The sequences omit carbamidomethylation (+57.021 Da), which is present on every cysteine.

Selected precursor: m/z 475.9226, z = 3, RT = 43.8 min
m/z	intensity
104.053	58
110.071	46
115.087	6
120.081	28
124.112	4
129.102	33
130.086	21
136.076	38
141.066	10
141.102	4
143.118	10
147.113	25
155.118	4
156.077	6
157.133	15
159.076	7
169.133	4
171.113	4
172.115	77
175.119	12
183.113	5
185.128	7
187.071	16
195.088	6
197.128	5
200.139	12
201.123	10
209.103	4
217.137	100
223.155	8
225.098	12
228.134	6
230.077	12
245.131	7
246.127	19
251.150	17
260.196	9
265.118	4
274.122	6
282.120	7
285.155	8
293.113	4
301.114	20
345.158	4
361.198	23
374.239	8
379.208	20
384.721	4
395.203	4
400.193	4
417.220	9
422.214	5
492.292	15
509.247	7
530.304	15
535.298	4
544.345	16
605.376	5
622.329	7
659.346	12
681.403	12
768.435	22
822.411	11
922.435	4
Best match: MIADNISHGLNLK, near certain
Monoisotopic mass: 1424.7446 Da | Precursor mass error: +1.0 ppm | Bonds covered: 7 of 12 | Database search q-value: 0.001 | Protein match: AMP deaminase 1 (Ampd1, Q3V1D3) | Residues: 585-597 | Organism: Mus musculus | Order taken from the database: M1-I2, A3-I6, G9-L10
Peak identities: 104.053 = imm. M, 110.071 = imm. H, 129.102 = y1-H2O, 130.086 = y1-NH3, 147.113 = y1, 217.137 = a2, 245.131 = b2, 260.196 = y2, 282.120 = int(SHG), 285.155 = int(GLN), 301.114 = int(ADN), 374.239 = y3, 384.721 = y7++, 395.203 = int(ISHG), 422.214 = int(HGLN), 544.345 = y5, 681.403 = y6, 768.435 = y7

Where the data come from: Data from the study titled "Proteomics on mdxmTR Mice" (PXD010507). Organism: Mus musculus. Recorded for this sample: strain: mdxmTR; material: skeletal muscle. The protease here was trypsin. The instrument used was Q Exactive.